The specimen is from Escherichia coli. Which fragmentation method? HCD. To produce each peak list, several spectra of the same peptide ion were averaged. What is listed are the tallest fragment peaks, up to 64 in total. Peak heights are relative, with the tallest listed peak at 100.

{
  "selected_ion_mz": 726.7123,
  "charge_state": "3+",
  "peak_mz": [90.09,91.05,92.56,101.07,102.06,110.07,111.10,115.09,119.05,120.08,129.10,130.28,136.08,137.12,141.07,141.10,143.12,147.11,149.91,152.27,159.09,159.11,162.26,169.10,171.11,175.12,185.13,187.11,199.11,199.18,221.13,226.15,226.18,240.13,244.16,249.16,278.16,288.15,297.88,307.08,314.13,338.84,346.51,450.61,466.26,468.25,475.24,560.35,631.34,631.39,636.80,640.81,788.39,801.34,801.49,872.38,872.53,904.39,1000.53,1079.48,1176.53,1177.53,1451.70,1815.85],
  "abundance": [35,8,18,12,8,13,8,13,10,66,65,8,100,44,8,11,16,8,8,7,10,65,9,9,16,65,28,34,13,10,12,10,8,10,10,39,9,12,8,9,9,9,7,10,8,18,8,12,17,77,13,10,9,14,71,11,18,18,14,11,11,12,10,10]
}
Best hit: SVTFPKCEDLDAAGIAASVKR (0.90)
Modifications: none | From protein: Protein YebF (yebF, P33219) | Residues: 29-49 | Order taken from the database: S1-V2, F4-A12, G14-I15, A17-K20
Interpreted peaks:
ion	m/z
y1	175.12
y5	560.35
y6	631.39
y8	801.49
y9	872.53
b2	187.11
b3	288.15
b2-H2O	169.10
a2	159.11
immonium E	102.06
immonium F	120.08